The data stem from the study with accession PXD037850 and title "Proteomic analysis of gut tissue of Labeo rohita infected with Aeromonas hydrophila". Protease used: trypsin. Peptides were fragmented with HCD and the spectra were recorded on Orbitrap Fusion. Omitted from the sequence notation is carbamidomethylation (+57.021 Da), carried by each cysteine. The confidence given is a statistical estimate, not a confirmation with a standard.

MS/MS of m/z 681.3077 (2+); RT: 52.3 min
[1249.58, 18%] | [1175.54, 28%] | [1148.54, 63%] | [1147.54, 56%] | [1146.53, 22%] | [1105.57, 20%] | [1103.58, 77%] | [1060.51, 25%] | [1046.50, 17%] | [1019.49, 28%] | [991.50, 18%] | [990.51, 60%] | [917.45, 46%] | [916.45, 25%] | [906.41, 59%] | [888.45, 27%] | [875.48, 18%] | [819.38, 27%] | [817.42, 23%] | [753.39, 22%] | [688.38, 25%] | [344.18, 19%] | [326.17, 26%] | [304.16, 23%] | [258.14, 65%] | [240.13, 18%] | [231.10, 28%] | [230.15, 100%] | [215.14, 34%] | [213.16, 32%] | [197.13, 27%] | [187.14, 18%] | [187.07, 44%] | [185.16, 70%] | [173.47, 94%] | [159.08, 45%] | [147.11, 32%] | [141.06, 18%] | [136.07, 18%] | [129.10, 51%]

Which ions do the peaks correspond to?
mz,ion
129.10,y1-H2O
147.11,y1
159.08,a2
187.07,b2
258.14,y2-H2O
688.38,y6
817.42,y7
1060.51,y10
1175.54,y11

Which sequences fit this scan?
GEDGDAEIDALEK [almost certain]
Probably mixed in: ITELSSELADER/2 at m/z 681.84, with b2 215.14, y2 304.16, y7 819.38, y8 906.41, y9 1019.49, y10 1148.54, y11 1249.58